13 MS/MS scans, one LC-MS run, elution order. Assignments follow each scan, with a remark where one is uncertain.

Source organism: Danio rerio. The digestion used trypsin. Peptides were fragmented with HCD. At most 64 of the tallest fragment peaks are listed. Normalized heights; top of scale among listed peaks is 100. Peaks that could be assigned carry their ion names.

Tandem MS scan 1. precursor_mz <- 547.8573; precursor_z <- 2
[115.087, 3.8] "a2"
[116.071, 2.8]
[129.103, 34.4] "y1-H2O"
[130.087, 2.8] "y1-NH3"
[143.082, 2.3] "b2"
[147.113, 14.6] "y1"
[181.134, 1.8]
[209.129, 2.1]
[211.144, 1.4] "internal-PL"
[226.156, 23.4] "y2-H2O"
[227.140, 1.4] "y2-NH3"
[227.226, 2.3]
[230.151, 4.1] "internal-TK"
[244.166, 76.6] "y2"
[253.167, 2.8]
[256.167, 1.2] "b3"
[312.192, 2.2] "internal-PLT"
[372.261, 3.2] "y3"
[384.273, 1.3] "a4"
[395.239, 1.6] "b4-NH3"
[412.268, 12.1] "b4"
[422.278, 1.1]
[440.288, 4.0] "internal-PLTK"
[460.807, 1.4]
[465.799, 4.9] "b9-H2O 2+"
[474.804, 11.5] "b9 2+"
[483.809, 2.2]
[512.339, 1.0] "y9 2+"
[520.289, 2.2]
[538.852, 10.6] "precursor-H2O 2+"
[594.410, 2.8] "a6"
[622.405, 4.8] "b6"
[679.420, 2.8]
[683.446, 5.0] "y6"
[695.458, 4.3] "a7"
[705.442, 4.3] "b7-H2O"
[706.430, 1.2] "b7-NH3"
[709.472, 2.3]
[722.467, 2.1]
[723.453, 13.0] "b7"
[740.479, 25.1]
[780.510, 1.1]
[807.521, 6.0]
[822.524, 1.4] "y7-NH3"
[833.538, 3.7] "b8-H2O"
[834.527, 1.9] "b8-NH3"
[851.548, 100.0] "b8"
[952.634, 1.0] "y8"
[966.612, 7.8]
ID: AALRPLTKPK (high)
Molecular formula: C50H91N15O12
Calculated mass: 1093.6972 Da
Protein match: 60S ribosomal protein L32 (rpl32, Q24JV1)
Location: 2-11

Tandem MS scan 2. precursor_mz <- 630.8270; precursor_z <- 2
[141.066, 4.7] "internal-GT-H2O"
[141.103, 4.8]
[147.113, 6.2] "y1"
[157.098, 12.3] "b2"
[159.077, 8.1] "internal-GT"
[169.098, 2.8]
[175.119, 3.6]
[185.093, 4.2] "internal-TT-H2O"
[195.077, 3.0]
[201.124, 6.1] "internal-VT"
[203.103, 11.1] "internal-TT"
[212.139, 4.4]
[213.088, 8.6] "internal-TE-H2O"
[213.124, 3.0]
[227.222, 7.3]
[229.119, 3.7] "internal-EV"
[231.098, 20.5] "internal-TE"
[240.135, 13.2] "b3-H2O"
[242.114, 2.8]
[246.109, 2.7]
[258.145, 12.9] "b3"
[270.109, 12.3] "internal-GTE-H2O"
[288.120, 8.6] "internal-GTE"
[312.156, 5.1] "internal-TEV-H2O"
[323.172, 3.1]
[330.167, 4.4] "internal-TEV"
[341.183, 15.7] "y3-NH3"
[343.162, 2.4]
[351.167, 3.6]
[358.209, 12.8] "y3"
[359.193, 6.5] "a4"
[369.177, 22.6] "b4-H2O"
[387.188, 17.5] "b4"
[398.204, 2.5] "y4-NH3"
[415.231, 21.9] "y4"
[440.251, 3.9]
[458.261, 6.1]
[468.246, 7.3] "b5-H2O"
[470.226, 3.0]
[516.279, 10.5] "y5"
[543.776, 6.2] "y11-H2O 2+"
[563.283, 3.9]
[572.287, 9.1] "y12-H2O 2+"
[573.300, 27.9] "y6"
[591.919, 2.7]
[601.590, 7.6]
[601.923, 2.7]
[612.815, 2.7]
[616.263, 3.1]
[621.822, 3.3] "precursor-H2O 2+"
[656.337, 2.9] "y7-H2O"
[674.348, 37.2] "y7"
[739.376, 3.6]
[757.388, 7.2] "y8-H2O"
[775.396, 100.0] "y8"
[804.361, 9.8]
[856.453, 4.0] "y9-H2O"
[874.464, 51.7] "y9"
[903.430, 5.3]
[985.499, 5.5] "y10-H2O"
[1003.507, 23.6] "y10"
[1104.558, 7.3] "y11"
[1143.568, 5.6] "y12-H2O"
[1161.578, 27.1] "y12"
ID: VGTEVTTGTGPNK (high)
Molecular formula: C52H89N15O21
Calculated mass: 1259.6357 Da
Protein match: Double-stranded RNA-binding protein Staufen homolog 2 (stau2, Q7ZW47)
Location: 346-358

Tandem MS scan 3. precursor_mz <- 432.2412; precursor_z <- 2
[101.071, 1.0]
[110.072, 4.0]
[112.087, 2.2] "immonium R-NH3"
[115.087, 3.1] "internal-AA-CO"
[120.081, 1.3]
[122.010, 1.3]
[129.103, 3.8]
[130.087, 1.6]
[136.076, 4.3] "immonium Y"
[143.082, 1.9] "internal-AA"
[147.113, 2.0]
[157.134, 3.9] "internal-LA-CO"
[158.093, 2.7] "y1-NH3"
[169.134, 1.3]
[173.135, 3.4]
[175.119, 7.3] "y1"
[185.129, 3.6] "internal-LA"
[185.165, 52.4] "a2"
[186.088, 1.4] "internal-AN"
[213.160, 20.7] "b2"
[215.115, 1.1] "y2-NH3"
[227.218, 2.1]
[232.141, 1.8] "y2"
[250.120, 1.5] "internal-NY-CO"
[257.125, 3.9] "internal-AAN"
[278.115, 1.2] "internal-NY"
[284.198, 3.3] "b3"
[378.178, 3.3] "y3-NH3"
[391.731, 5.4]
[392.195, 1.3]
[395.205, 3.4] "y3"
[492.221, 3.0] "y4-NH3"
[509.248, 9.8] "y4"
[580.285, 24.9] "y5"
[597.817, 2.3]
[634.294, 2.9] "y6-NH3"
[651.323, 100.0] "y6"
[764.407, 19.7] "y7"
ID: VLAANYGR (medium) or VIAANYGR (very low)
I/L variants: identical fragment masses.

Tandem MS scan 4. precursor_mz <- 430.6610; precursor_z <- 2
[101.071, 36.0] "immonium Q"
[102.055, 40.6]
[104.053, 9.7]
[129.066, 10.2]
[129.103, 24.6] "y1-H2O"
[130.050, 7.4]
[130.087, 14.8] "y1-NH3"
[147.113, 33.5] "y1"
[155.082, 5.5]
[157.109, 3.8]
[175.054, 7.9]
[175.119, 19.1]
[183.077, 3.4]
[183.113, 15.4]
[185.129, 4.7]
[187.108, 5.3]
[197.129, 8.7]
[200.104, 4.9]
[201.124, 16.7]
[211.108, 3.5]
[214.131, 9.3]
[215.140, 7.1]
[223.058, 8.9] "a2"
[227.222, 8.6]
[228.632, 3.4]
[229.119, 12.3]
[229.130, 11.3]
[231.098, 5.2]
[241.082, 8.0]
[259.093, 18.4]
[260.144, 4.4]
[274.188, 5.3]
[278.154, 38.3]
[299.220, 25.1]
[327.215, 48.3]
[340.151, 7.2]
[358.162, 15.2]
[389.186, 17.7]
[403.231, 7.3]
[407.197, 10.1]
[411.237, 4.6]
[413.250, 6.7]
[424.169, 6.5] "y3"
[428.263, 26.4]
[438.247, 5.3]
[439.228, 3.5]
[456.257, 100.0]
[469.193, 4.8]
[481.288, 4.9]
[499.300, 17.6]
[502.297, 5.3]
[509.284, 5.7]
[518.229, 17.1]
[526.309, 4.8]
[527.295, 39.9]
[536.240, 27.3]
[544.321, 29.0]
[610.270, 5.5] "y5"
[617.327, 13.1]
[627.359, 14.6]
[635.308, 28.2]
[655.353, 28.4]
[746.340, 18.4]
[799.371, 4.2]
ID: TC[+45.9877]SVC[+45.9877]QK (fairly high)
Protein match: Bucky ball (buc, H0WFA5)
Location: 429-435
Apparently also in the isolation window: RGLEAQVEEMK (3+, m/z 430.56): b2 (214.131); y2 (278.154); b3 (327.215); y3 (407.197); b4 (456.257); b5 (527.295); y4 (536.240); y5 (635.308); b6 (655.353)

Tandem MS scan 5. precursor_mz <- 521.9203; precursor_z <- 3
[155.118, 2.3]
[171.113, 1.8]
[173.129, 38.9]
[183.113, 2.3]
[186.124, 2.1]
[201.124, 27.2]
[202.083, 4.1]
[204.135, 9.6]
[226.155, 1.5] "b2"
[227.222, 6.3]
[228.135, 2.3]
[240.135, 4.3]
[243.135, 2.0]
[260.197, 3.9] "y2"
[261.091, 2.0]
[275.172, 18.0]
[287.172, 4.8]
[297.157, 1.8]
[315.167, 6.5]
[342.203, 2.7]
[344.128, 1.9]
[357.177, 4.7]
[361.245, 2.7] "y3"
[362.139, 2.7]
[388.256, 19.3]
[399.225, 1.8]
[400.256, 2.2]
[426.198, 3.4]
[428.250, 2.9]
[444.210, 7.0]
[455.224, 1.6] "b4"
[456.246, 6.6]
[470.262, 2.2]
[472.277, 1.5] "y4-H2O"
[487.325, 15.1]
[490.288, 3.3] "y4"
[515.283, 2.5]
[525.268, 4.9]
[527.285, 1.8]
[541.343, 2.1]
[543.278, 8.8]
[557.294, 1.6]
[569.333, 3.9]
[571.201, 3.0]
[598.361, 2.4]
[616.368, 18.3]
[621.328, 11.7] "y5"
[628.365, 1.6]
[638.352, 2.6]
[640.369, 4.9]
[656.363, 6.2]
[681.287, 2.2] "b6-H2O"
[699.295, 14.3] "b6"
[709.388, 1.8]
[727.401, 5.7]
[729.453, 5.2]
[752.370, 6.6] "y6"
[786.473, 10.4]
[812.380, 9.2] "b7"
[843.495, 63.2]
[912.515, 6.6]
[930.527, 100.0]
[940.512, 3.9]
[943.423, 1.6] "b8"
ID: KPNDEDLMMETLK (fairly high)
Molecular formula: C65H110N16O24S2
Calculated mass: 1562.7320 Da
Protein match: Eukaryotic translation initiation factor 4 gamma 3 isoform X1 (eif4g3a, A0A8M3BDQ6)
Location: 648-660
Apparently also in the isolation window: ISGGLEVLAGK (2+, m/z 522.31): b2 (201.124); y2 (204.135); y3 (275.172); b4 (315.167); y4 (388.256); b5 (428.250); y5 (487.325); b6 (557.294); y6 (616.368); b7 (656.363); y7 (729.453); y8 (786.473); y9 (843.495); y10 (930.527)

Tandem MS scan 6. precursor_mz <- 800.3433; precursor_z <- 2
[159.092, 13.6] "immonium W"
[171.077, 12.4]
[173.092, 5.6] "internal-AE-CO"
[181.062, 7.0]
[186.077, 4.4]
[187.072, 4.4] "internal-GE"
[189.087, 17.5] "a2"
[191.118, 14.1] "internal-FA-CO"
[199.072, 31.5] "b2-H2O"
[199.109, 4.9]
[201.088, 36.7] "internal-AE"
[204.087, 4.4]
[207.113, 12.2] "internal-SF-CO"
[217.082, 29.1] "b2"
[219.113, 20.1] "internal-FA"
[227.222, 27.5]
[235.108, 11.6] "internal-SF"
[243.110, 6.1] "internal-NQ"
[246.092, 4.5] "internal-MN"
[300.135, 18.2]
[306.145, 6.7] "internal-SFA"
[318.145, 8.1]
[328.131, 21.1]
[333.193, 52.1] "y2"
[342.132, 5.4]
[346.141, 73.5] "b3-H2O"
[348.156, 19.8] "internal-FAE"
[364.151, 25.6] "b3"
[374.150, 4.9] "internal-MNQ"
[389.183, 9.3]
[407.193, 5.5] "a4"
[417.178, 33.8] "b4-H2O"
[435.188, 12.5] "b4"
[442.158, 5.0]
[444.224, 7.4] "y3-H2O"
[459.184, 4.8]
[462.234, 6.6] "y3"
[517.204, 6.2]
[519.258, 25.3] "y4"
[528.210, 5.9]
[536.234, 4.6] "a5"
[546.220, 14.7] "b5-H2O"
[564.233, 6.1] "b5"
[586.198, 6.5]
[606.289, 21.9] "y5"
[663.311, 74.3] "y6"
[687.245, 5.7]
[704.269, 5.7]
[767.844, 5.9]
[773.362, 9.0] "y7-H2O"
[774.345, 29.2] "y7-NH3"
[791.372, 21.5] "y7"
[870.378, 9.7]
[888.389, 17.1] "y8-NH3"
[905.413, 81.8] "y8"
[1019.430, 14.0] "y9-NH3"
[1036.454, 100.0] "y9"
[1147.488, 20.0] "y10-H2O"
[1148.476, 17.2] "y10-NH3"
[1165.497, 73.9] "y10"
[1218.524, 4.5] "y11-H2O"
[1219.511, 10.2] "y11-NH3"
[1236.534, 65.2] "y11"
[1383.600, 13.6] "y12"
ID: ESFAEMNQGSGEWK (high)
Molecular formula: C68H98N18O25S
Calculated mass: 1598.6671 Da
Protein match: Cytochrome c oxidase subunit 4 (cox4i1, Q6TNV0)
Location: 88-101

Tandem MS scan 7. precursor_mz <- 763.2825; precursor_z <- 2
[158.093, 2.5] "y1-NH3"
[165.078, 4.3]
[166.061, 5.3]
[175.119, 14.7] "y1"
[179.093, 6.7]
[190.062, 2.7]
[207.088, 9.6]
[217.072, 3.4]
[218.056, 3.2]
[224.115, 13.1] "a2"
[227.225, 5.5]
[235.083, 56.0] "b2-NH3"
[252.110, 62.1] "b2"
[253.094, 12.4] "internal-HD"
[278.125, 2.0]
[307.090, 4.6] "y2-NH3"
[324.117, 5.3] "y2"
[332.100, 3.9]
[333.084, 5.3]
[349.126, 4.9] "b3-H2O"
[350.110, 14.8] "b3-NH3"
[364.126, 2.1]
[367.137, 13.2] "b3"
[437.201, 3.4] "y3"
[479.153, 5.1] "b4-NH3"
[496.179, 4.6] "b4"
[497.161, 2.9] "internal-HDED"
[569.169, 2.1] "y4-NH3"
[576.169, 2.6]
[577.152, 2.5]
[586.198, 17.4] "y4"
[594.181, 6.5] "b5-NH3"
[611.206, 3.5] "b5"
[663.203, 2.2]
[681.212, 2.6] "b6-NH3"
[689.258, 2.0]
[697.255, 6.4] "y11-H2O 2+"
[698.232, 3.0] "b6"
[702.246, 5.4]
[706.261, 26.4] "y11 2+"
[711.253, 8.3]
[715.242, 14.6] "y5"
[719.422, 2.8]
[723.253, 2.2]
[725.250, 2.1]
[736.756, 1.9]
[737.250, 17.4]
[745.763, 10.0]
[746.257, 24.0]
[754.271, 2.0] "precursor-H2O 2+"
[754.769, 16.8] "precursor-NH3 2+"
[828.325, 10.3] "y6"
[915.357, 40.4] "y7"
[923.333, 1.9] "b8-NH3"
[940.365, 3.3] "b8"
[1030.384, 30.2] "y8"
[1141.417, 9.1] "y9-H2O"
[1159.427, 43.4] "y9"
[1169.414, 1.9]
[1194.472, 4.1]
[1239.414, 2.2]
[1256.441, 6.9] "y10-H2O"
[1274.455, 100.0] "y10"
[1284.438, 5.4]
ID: NHDEDSLEC[+45.9877]LC[+45.9877]R (fairly high)
Protein match: Eukaryotic translation initiation factor 4 gamma 1a isoform X1 (eif4g1a, A0A8M3B020)
Location: 949-960

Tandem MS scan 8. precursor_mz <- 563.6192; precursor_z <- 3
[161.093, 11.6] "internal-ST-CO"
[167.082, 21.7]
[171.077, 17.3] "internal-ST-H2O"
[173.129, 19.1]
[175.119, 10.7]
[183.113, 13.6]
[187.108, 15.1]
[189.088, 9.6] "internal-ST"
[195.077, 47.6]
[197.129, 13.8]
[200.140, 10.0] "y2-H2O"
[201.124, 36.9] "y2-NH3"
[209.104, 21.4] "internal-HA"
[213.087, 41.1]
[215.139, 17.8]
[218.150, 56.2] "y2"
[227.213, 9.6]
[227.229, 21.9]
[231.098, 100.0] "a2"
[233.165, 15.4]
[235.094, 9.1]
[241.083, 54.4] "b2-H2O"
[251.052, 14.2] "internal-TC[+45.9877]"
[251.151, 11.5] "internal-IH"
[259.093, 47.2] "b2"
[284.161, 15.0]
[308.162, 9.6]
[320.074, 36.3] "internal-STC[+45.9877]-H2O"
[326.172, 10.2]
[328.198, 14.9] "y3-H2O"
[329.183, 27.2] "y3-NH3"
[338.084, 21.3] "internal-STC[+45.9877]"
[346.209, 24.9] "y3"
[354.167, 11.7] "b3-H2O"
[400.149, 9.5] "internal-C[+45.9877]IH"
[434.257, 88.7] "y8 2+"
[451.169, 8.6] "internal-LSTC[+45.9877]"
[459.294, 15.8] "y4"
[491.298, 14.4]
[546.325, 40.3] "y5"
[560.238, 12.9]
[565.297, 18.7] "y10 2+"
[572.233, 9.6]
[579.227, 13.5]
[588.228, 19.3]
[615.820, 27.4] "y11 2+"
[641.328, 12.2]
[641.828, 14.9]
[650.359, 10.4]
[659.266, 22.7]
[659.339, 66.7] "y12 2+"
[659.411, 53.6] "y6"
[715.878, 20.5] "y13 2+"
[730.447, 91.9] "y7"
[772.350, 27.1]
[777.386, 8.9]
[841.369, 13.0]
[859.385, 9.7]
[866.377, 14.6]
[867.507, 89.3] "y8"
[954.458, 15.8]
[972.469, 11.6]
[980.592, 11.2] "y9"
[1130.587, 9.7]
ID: EELSTC[+45.9877]IHALSIQAK (fairly high)
Protein match: BolA-like protein 1 (bola1, A0A8M1N196)
Location: 97-111

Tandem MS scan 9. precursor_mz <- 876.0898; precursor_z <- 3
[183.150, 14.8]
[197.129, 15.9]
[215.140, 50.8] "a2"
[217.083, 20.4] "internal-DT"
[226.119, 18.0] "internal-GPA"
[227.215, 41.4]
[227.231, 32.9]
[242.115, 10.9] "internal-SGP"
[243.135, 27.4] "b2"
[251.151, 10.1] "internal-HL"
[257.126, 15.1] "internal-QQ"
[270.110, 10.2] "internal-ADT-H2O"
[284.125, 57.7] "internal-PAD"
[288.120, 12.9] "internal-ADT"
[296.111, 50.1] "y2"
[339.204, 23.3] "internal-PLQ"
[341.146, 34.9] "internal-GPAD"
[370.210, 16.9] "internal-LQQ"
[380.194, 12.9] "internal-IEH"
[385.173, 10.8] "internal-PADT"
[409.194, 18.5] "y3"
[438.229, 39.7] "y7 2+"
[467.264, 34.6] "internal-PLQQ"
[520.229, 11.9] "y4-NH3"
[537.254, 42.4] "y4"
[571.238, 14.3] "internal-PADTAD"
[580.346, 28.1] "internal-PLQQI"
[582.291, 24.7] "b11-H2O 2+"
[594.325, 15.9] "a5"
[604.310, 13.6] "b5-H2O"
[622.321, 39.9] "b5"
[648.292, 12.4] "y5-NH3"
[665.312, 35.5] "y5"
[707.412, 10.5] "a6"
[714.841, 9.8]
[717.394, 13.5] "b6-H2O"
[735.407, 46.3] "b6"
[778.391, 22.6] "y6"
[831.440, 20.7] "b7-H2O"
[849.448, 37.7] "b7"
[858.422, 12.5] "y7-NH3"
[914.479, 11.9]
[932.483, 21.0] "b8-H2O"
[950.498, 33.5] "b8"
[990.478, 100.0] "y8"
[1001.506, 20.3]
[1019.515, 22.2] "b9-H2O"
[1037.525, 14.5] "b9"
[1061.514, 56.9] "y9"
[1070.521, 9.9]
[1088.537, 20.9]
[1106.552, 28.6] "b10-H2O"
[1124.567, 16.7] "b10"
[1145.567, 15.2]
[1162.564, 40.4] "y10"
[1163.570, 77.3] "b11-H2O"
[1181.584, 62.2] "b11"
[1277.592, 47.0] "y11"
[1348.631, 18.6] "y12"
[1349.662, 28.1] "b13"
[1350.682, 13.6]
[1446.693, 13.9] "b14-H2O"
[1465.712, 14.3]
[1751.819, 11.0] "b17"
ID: EIIEHLNTSSGPADTADPLQQIC[+45.9877]K (fairly high)
Protein match: Nucleoporin 62 like isoform X1 (nup62l, A0ACD6B5A8)
Location: 438-461

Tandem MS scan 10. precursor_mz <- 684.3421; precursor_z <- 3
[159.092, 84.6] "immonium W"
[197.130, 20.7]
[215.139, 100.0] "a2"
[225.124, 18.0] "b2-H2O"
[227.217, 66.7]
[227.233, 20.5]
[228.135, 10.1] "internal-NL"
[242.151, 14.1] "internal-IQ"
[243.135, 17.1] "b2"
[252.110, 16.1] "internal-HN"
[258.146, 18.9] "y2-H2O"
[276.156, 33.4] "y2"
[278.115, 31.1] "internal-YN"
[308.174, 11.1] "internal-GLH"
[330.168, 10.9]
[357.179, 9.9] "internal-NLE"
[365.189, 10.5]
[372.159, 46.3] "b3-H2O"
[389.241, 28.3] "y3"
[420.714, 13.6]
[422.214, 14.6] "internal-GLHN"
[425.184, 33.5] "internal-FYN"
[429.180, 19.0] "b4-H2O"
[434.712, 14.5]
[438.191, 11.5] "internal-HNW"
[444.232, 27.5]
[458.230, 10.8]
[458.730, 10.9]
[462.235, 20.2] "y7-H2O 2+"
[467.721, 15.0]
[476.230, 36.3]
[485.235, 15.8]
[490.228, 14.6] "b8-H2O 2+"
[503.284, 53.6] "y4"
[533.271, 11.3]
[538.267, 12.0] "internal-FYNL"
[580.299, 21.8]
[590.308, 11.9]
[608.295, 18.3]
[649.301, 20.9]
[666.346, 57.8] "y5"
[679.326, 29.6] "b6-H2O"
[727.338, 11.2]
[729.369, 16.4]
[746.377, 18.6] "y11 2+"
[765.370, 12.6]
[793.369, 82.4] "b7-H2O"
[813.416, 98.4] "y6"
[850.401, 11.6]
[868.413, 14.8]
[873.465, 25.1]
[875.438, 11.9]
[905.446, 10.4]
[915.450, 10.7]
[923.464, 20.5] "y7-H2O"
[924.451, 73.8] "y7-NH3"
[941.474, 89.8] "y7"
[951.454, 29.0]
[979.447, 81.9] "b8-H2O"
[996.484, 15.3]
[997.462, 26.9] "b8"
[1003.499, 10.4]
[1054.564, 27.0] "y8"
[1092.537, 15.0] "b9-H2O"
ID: EIM(ox)GLHNWIQFYNLEK (high)
Molecular formula: C95H139N23O26S
Calculated mass: 2049.9982 Da
Protein match: Uridylate-specific endoribonuclease (si:dkey-222f8.3, B3DK73)
Location: 172-187

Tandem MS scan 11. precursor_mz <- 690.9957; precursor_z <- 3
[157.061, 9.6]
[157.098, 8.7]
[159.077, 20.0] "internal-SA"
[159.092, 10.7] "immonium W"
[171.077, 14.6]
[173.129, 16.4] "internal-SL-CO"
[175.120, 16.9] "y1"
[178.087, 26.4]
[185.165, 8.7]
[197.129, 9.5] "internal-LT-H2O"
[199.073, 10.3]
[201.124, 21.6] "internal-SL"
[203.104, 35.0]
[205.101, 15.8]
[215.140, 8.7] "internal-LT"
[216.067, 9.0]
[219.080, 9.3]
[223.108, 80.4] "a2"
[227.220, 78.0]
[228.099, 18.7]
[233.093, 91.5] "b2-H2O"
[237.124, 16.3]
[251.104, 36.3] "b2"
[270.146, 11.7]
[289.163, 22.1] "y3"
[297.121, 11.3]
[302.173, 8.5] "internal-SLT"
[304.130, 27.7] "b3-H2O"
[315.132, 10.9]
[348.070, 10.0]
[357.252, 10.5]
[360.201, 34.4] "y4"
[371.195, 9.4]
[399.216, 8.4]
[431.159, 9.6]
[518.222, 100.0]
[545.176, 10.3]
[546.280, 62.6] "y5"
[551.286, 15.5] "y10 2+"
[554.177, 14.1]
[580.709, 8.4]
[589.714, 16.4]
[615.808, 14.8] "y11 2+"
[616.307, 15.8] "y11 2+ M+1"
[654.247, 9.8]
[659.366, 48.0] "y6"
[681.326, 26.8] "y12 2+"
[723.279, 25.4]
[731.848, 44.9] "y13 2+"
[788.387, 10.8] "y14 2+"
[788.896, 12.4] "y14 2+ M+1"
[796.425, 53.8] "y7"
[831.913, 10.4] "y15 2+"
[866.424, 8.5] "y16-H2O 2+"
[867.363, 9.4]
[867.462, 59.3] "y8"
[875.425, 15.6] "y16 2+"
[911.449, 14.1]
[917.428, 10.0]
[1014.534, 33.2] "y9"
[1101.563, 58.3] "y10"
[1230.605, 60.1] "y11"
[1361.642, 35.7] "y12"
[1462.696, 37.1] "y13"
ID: YSASSLTMESFAHLWAGGR (high)
Molecular formula: C92H135N25O28S
Calculated mass: 2069.9629 Da
Protein match: Heterogeneous nuclear ribonucleoprotein U (hnrnpub, Q5RHQ7)
Location: 223-241

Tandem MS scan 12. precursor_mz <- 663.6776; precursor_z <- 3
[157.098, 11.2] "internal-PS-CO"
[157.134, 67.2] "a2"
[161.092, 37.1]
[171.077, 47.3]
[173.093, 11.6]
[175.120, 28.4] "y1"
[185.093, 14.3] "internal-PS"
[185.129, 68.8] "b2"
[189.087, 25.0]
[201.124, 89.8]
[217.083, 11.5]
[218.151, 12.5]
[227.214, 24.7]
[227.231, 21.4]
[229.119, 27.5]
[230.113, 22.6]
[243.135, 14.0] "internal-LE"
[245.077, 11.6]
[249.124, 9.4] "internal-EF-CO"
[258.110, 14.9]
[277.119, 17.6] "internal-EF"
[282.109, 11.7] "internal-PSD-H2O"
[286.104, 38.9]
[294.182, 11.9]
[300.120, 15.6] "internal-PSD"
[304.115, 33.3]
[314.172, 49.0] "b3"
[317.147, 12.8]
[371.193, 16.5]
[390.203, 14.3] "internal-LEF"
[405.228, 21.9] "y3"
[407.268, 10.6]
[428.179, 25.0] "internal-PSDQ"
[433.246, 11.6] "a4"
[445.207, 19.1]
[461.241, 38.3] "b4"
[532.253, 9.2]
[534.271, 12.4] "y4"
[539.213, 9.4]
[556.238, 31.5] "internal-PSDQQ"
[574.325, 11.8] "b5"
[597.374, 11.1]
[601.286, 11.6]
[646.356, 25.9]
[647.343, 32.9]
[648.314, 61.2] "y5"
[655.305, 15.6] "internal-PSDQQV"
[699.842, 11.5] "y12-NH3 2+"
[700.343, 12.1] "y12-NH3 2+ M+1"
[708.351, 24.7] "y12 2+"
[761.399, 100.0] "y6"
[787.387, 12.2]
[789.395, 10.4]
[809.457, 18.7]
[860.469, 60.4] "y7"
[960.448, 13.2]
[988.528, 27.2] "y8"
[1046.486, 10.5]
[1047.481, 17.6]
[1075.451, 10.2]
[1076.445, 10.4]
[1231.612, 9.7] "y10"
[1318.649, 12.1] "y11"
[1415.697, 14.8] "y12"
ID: ALEFIPSDQQVINEMVR (high)
Molecular formula: C87H141N23O28S
Calculated mass: 1988.0037 Da
Protein match: Pumilio homolog 1 (pum1, S6B5C2)
Location: 905-921

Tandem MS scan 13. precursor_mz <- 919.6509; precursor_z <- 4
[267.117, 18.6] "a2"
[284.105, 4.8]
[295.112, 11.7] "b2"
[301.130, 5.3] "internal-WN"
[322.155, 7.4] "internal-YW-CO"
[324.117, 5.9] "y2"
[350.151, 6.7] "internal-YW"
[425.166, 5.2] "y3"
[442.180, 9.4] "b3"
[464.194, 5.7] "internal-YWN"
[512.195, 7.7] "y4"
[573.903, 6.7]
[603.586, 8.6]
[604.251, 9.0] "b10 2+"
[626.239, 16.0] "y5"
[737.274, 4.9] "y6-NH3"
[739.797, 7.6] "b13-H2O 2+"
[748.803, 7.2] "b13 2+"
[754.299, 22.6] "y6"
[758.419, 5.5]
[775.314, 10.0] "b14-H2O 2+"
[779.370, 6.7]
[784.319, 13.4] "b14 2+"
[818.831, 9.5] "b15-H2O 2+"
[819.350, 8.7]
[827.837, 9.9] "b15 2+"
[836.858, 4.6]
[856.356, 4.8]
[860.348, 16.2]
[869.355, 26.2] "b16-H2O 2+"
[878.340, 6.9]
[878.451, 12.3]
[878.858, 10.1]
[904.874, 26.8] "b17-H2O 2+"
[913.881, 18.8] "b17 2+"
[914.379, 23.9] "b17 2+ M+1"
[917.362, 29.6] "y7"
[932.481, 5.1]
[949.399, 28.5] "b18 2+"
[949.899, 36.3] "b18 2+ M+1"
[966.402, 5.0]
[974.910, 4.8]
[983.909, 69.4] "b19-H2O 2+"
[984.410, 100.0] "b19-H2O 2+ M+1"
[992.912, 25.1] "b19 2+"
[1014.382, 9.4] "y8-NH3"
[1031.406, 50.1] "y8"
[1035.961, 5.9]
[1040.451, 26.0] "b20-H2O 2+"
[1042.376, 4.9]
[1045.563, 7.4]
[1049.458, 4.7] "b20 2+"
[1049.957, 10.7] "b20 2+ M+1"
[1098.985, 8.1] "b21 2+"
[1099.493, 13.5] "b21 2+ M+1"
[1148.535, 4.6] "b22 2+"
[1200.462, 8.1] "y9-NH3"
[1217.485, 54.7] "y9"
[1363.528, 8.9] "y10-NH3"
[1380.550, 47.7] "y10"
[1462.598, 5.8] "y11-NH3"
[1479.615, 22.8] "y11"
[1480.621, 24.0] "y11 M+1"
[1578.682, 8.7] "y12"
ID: MYFLTAHHC[+45.9877]GMGTASTAASIVVYWNYQNSTC[+45.9877]R (fairly high)
Protein match: Protease 1 (P15636)
Location: 255-286